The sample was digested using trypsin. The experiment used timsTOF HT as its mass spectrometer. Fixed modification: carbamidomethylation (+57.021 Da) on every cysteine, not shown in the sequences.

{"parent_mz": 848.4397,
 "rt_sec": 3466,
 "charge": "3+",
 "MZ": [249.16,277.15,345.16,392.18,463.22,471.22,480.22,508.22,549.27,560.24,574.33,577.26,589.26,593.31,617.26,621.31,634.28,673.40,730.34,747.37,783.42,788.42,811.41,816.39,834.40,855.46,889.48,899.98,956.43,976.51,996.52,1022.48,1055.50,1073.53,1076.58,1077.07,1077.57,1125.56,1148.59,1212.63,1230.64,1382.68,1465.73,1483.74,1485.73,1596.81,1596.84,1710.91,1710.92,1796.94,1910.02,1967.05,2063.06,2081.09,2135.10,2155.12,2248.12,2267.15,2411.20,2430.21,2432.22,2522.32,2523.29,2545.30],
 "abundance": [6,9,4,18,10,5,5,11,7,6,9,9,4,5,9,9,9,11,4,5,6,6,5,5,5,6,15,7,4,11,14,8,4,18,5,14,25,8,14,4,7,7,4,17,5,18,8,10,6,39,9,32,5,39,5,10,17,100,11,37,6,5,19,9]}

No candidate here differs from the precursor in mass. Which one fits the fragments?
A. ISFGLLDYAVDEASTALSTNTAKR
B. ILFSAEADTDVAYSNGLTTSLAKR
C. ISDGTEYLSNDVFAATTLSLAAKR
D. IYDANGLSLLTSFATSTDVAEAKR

Candidate D: IYDANGLSLLTSFATSTDVAEAKR. How many b and y ions does each candidate match? 1 for A, 2 for B, 2 for C and 25 for D.

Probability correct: 99%
Fragment annotation: a2 (249.16); b2 (277.15); b3 (392.18); b4 (463.22); b5-17 (560.24); y5 (574.33); b5 (577.26); b6-17 (617.26); b6 (634.28); y6 (673.40); b7-17 (730.34); b7 (747.37); y7 (788.42); b8-18 (816.39); b8 (834.40); y16^2 (855.46); y8 (889.48); y9 (976.51); y21^2 (1076.58); y10 (1077.57); y22-17^2 (1125.56); y11 (1148.59); b12-18 (1230.64); y13 (1382.68); y14-18 (1465.73); y14 (1483.74); y15 (1596.81); y17 (1796.94); y18 (1910.02); y19 (1967.05); y20-18 (2063.06); y20 (2081.09); y21-17 (2135.10); y22 (2267.15); y23 (2430.21)